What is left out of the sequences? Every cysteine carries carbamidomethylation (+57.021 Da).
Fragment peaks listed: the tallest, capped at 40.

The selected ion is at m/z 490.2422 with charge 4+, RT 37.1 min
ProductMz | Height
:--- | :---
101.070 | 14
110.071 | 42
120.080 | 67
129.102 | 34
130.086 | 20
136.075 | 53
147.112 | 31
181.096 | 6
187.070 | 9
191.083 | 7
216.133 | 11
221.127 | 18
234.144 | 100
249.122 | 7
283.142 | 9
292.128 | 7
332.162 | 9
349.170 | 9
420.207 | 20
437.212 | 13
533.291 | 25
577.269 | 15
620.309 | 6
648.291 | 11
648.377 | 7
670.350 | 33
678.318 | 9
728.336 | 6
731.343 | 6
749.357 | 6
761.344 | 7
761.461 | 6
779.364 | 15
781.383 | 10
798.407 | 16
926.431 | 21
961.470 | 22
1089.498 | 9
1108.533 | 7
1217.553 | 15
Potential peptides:
- AN(deam)SRFATTFYQHLADSK (firm, 99%)
Mods: deamidation on N2
Elemental formula: C87H128N24O28
Monoisotopic mass: 1956.9330 Da
Precursor error: +3.4 ppm
Bond coverage: 12 of 16
Source protein: Antithrombin-III (SERPINC1, P01008)
Taxon: Homo sapiens
Order not fixed by the main ion series: A1-N2, S3-F5, A6-T7
Ions assigned: imm(Q) 101.070, imm(H) 110.071, imm(F) 120.080, y1-H2O 129.102, y1-NH3 130.086, imm(Y) 136.075, y1 147.112, b2 187.070, y2-H2O 216.133, int. TF-CO 221.127, y2 234.144, int. TF 249.122, int. YQ 292.128, y3 349.170, y4 420.207, int. HLAD 437.212, y5 533.291, b5 577.269, y6 670.350, b7-H2O 731.343, b7 749.357, y7-NH3 781.383, y7 798.407, y8 961.470, y9 1108.533

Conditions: The analysed material came from Homo sapiens. Digest: trypsin. Fragmentation used: HCD.